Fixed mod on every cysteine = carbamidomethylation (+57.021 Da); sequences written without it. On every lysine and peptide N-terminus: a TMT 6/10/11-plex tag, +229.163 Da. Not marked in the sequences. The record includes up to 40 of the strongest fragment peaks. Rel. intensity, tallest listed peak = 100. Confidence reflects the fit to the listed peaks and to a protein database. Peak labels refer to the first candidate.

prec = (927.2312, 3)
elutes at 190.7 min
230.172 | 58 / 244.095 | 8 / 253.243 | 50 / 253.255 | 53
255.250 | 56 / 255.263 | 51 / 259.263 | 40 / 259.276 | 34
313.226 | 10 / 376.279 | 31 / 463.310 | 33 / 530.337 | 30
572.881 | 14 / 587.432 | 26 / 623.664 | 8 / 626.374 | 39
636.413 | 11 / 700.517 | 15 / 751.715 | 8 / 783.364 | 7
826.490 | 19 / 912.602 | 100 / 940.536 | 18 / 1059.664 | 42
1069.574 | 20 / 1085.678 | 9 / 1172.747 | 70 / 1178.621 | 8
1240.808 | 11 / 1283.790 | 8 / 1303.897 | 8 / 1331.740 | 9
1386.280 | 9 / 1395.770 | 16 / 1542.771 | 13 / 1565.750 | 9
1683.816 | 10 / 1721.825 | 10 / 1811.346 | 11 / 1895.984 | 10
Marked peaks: {"376.28": "y1 +K", "463.31": "y2 +S", "626.37": "y3 +Y", "826.49": "y5 +SL", "940.54": "y6 +N", "1069.57": "y7 +E", "1395.77": "y11", "587.43": "b1 +K", "700.52": "b2 +I", "912.60": "b4 +PD", "1059.66": "b5 +F", "530.34": "b5²⁺", "1172.75": "b6 +I", "636.41": "b7²⁺ +V", "244.10": "internal EN", "230.17": "cleaved tag"}
Best match: KIPDFIVLGGLVENSLYSK (99%)
Modified residues: only the fixed ones
Precursor error: +7.7 ppm
Residues whose order the peaks leave open: P3-D4, G9-V12, S15-L16

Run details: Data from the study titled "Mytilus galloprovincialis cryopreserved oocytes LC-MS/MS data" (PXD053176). Sample species: Mytilus galloprovincialis. The digest was prepared with trypsin. Mass spectrometer: LTQ Orbitrap Elite.